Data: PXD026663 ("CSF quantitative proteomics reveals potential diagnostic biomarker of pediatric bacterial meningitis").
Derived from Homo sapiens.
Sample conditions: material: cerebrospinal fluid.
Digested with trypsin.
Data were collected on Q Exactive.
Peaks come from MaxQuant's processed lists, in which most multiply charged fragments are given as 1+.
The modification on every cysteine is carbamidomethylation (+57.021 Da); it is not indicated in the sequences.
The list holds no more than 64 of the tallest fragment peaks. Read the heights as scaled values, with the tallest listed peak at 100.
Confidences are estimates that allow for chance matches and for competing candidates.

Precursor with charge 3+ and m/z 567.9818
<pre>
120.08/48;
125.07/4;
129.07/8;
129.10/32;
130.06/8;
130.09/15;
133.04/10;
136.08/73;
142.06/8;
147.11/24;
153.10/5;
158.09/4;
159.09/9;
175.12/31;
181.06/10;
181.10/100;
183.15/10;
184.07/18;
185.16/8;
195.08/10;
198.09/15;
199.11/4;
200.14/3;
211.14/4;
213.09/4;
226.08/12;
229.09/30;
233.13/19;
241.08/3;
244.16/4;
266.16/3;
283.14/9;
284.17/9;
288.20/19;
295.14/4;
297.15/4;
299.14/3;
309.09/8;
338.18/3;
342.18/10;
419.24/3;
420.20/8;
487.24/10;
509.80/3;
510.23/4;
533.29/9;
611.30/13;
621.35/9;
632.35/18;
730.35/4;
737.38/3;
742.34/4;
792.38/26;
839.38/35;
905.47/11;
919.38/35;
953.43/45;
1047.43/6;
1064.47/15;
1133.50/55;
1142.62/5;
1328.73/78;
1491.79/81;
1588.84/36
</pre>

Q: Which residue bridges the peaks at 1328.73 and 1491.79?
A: gap=163.06; residue=tyrosine (Y); residue mass=163.06

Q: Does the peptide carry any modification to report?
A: No, none.

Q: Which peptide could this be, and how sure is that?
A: LPYSVVRNEQVEIR
Certainty: 99%

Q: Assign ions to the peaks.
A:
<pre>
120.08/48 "unassigned";
125.07/4 "unassigned";
129.07/8 "unassigned";
129.10/32 "unassigned";
130.06/8 "unassigned";
130.09/15 "unassigned";
133.04/10 "unassigned";
136.08/73 "Imm-Y";
142.06/8 "unassigned";
147.11/24 "unassigned";
153.10/5 "unassigned";
158.09/4 "y1-NH3";
159.09/9 "unassigned";
175.12/31 "y1";
181.06/10 "unassigned";
181.10/100 "unassigned";
183.15/10 "a2";
184.07/18 "unassigned";
185.16/8 "unassigned";
195.08/10 "unassigned";
198.09/15 "unassigned";
199.11/4 "unassigned";
200.14/3 "unassigned";
211.14/4 "b2";
213.09/4 "unassigned";
226.08/12 "unassigned";
229.09/30 "unassigned";
233.13/19 "unassigned";
241.08/3 "unassigned";
244.16/4 "unassigned";
266.16/3 "unassigned";
283.14/9 "unassigned";
284.17/9 "unassigned";
288.20/19 "y2";
295.14/4 "unassigned";
297.15/4 "unassigned";
299.14/3 "unassigned";
309.09/8 "unassigned";
338.18/3 "unassigned";
342.18/10 "unassigned";
419.24/3 "unassigned";
420.20/8 "unassigned";
487.24/10 "unassigned";
509.80/3 "unassigned";
510.23/4 "unassigned";
533.29/9 "unassigned";
611.30/13 "unassigned";
621.35/9 "y10^2+";
632.35/18 "unassigned";
730.35/4 "unassigned";
737.38/3 "unassigned";
742.34/4 "unassigned";
792.38/26 "unassigned";
839.38/35 "unassigned";
905.47/11 "unassigned";
919.38/35 "unassigned";
953.43/45 "unassigned";
1047.43/6 "unassigned";
1064.47/15 "unassigned";
1133.50/55 "unassigned";
1142.62/5 "y9";
1328.73/78 "y11";
1491.79/81 "y12";
1588.84/36 "y13"
</pre>

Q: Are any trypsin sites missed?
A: The missed-cleavage count is 1, with no cut after R7.

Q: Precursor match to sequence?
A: The computed m/z is 567.9809; the error is therefore +1.5 ppm.